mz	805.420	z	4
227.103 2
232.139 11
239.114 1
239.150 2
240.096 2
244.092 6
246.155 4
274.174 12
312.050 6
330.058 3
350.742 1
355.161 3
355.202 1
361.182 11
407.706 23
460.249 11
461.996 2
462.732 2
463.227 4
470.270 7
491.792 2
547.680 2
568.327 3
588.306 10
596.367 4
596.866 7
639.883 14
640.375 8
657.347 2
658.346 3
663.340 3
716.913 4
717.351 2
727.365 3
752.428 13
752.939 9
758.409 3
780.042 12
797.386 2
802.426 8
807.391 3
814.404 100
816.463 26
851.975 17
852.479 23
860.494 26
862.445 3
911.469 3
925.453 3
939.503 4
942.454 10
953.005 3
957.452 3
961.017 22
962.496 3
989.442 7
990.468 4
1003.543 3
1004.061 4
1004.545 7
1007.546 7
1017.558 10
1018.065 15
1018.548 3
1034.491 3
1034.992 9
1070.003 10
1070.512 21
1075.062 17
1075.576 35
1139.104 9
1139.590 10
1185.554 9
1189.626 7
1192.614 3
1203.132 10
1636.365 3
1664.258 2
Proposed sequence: VRVDLERLPLSPGAQAW[+31.9898]LDQQPEQVEGR
Probability correct: 0.90
PTMs: dioxidation on W17; Source protein: Thiamine-monophosphate kinase (thiL, Q9A8J2); Taxon: Caulobacter vibrioides; Measured neutral mass: 3217.651 Da; Order taken from the database: V1-D4, L5-L10, P12-G13, G27-R28
Fragment matches:
- 227.10: internal PE
- 232.14: y2+
- 239.15: b2-NH3+
- 244.09: internal DQ
- 355.16: internal QPE
- 361.18: y3+
- 407.71: y7++
- 460.25: y4+
- 462.73: y8-H2O++
- 463.23: y8-NH3++
- 470.27: b4+
- 568.33: b16+++
- 588.31: y5+
- 596.37: b10++
- 639.88: b11++
- 716.91: b13++
- 717.35: y6+
- 752.43: b14++
- 797.39: y7-NH3+
- 802.43: b21+++
- 814.40: y7+
- 816.46: b15++
- 851.98: b16++
- 852.48: b16++ isotope
- 925.45: y8-NH3+
- 942.45: y8+
- 961.02: b17++
- 1017.56: b18++
- 1018.07: b18++ isotope
- 1070.51: y9+
- 1075.06: b19++
- 1139.10: b20++
- 1185.55: y10+
- 1203.13: b21++

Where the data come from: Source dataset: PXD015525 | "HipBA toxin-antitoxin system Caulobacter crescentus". Taxonomy: Caulobacter vibrioides NA1000. The sample: strain: NA1000; material: cells; genotype: wild type; time: exponential phase; medium: PYE; extract: SCX fraction, IMAC phosphopeptide enrichment. The protein sample was treated with trypsin for digestion. The fragmentation method was HCD, and the measurements were made on Q Exactive.